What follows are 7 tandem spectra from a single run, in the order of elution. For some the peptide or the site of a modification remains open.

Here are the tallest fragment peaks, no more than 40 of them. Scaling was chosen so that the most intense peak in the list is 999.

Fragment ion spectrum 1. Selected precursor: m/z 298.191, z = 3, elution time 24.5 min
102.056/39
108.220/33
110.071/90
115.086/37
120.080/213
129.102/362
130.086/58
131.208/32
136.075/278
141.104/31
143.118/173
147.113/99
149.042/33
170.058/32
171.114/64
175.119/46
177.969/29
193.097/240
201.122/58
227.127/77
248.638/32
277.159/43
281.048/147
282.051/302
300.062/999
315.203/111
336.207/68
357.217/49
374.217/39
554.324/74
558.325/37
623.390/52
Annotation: -
Best candidate: not identified

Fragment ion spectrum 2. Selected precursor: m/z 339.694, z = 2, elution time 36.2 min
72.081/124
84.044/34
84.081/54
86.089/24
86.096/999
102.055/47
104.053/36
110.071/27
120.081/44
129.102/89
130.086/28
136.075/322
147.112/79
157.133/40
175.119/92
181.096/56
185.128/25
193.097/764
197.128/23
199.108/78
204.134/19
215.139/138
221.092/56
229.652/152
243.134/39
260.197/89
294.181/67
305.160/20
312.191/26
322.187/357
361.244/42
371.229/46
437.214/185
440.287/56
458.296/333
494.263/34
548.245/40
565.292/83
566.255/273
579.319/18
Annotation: -
Best candidate: no peptide assigned

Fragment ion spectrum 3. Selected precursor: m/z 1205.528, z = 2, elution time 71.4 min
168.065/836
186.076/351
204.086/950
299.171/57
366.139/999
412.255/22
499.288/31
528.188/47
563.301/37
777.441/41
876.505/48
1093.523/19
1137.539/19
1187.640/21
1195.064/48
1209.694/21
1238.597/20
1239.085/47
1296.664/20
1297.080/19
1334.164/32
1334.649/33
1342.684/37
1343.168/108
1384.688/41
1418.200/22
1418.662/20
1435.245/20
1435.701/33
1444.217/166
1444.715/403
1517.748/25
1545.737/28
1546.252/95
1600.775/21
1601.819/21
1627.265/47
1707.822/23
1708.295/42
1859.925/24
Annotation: -
Best candidate: no reliable match

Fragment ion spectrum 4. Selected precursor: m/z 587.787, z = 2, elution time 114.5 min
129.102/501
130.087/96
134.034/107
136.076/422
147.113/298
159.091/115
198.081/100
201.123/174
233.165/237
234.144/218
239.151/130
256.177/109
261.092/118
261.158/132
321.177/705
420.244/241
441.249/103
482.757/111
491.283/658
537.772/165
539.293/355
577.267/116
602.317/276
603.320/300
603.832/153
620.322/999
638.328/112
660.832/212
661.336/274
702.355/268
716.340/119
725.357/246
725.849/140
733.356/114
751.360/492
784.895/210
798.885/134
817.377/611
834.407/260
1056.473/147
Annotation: -
Best candidate: unassigned

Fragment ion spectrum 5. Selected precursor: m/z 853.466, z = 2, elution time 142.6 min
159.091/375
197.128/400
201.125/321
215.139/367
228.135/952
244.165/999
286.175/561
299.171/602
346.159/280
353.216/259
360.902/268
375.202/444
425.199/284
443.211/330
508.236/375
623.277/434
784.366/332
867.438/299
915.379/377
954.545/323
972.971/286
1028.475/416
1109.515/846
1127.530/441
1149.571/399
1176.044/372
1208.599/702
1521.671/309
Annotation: -
Best candidate: unidentified

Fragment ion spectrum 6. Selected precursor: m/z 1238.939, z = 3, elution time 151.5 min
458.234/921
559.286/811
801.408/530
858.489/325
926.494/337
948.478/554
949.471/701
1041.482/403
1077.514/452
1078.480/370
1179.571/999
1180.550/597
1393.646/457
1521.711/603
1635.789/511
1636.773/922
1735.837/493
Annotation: -
Best candidate: not identified

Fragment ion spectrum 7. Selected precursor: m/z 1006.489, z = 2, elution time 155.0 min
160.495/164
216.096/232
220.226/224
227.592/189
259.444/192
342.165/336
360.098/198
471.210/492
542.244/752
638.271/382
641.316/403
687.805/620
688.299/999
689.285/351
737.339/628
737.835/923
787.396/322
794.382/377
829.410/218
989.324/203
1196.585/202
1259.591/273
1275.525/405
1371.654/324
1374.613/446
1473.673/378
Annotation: -
Best candidate: none found

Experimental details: Sample organism: Cricetulus griseus. Sample details: strain: CHO-K1 (monoclonal antibody producing); material: cells; medium: SFM-II; treatment: 37 °C (no shift). The protein sample was treated with trypsin for digestion. Acquisition details: instrument Orbitrap Eclipse, fragmentation HCD.